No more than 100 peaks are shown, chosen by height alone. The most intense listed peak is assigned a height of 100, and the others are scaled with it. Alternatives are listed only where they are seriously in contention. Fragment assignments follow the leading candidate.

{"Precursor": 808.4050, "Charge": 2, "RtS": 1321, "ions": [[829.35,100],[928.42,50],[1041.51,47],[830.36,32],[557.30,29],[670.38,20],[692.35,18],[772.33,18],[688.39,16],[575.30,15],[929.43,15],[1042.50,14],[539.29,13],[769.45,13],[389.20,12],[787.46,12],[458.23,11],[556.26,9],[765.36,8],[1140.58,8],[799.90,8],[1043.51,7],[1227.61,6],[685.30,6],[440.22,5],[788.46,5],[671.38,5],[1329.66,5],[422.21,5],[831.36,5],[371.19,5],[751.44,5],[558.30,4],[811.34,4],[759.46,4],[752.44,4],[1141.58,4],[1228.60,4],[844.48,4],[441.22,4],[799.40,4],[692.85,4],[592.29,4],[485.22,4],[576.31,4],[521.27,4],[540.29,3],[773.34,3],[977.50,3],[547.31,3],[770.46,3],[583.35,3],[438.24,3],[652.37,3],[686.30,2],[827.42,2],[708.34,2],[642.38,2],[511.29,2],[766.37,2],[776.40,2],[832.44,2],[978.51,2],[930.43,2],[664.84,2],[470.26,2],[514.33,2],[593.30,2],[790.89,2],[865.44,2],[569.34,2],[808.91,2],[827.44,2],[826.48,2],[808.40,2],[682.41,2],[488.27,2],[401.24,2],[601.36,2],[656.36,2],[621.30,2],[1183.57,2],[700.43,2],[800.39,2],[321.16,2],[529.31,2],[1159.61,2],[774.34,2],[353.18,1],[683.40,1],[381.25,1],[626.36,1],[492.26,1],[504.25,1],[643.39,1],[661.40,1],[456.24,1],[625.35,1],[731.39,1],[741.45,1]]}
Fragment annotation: 321.16 y2-NH3 | 371.19 b4-H2O | 389.20 b4 | 401.24 internal-ITSV | 458.23 b5-H2O | 485.22 y3 | 556.26 y4 | 557.30 b6-H2O | 558.30 b6-H2O iso1 | 575.30 b6 | 576.31 b6 iso1 | 621.30 y5-CH4SO | 670.38 b7-H2O | 671.38 b7-H2O iso1 | 685.30 y5 | 686.30 y5 iso1 | 688.39 b7 | 708.34 y6-CH4SO | 759.46 a8 | 765.36 y7-CH4SO | 769.45 b8-H2O | 770.46 b8-H2O iso1 | 772.33 y6 | 787.46 b8 | 788.46 b8 iso1 | 799.40 precursor-H2O++ | 808.40 precursor++ | 808.91 precursor++ iso1 | 811.34 y7-H2O | 826.48 b9-H2O | 829.35 y7 | 830.36 y7 iso1 | 831.36 y7 iso2 | 844.48 b9 | 928.42 y8 | 929.43 y8 iso1 | 930.43 y8 iso2 | 1041.51 y9 | 1042.50 y9 iso1 | 1043.51 y9 iso2 | 1140.58 y10 | 1141.58 y10 iso1 | 1227.61 y11 | 1228.60 y11 iso1
Likeliest peptide: SSITSVLVGSEAM[Oxidation]YR (confident, 99%)
Modifications: oxidation on M13
Chemical formula: C68H114N18O25S
Monoisotopic mass: 1614.7923 Da
Error: +1.9 ppm
Intensity explained: 76%
Bond coverage: 9 of 14
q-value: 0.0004
Protein match: glucan 1,3-beta-glucosidase (BOH78_2598, A0A099P0V1)
Position in protein: 112-126
Protein's organism: Pichia kudriavzevii
Observed mass: 1614.795 Da
Stretches of unproven order: S1-T4, M13-R15

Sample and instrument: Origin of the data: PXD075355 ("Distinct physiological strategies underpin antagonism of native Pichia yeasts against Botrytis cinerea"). The study's record names Pichia kudriavzevii and Pichia kluyveri. Conditions of this sample: material: cells from culture; treatment: mono-culture. Enzymatic digestion was performed using trypsin. Mass spectrometer: timsTOF Pro.